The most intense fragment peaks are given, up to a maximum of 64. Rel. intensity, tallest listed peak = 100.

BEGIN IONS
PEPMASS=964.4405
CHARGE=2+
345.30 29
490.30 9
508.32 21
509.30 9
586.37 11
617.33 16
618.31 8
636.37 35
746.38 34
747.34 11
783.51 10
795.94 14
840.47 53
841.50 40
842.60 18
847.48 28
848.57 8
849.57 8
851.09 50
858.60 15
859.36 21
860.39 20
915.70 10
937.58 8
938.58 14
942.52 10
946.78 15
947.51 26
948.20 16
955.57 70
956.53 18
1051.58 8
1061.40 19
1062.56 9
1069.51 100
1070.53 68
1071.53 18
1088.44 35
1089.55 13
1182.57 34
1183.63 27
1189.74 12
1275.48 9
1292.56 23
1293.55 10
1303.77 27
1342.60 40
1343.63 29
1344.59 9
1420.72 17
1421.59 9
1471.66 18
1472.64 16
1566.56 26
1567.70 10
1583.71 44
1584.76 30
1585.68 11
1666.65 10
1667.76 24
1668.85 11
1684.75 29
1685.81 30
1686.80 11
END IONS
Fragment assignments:
1069.51,y9+
1070.53,y9+ iso1
840.47,y7+
1583.71,b13+
1342.60,y11+
1088.44,b9+
636.37,y5+
746.38,b6+
1182.57,y10+
1685.81,b14+ iso1
1584.76,b13+ iso1
1684.75,b14+
345.30,y3+
1343.63,y11+ iso1
1183.63,y10+ iso1
1667.76,b14-NH3+
1292.56,b11+
859.36,b7+
508.32,y4+
1471.66,y12+
1420.72,b12+
1472.64,y12+ iso1
858.60,y14++
1089.55,b9+ iso1
747.34,b6+ iso1
1668.85,b14-NH3+ iso1
586.37,b5+
1293.55,b11+ iso1
1666.65,b14-H2O+
783.51,y6+
1275.48,b11-NH3+
490.30,y4-H2O+
1421.59,b12+ iso1
509.30,y4+ iso1
937.58,y8-H2O+
Candidates:
  VIDEEC[Carbamidomethyl]LNDGFQYTPK - firm, 99%
Formula: C84H126N20O30S
Calculated monoisotopic mass: 1926.8669 Da
Error: -0.3 ppm
Bond coverage: 11 of 15
Order taken from the database: V1-I2, D3-E4, N8-D9, P15-K16

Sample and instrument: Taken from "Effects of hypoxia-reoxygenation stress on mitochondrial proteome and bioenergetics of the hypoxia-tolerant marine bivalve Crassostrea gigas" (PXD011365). Sample species: Magallana gigas. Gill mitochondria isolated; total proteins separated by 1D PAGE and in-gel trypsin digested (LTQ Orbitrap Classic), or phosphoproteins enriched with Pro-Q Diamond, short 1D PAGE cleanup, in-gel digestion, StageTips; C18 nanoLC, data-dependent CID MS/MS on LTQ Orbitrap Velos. The sample: material: gill mitochondria; extract: phosphoprotein-enriched mitochondrial proteins. The enzyme used for digestion was trypsin. Fragment masses are of low resolution, good to about 0.5 m/z.